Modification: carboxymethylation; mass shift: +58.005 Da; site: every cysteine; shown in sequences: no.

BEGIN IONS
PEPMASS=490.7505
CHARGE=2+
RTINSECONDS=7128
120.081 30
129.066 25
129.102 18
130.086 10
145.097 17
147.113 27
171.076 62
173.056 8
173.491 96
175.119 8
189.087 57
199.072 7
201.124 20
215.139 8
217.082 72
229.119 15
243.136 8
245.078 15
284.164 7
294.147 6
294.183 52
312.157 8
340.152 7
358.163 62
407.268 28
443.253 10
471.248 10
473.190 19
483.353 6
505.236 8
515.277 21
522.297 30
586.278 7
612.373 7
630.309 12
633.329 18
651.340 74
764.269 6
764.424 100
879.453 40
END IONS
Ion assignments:
147.113,y1
294.183,y2
407.268,y3
522.297,y4
651.340,y5
764.424,y6
879.453,y7
217.082,b2
129.102,y1-H2O
130.086,y1-NH3
633.329,y5-H2O
199.072,b2-H2O
312.157,b3-H2O
189.087,a2
201.124,internal-DI-CO
215.139,internal-IE-CO
229.119,internal-DI
243.136,internal-IE
245.078,internal-ED
340.152,internal-DIE-H2O
358.163,internal-DIE
471.248,internal-IEDL
473.190,internal-DIED
505.236,internal-EDLF
120.081,imm. F
Possible peptides:
1. TDIEDLFK - 0.99
Monoisotopic mass: 979.4862 Da | Precursor mass error: +0.2 ppm | Matched intensity: 71% | Bonds covered: 7 of 7 | Taxon: Homo sapiens | Order not shown by the fragments: none

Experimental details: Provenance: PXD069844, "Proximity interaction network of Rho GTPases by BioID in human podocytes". Species sampled: Homo sapiens. Recorded for this sample: material: immortalized podocytes, streptavidin pulldown; treatment: BioID bait Rac1; genotype: wild type. Enzyme used for proteolysis: trypsin. MS instrument: Orbitrap Fusion.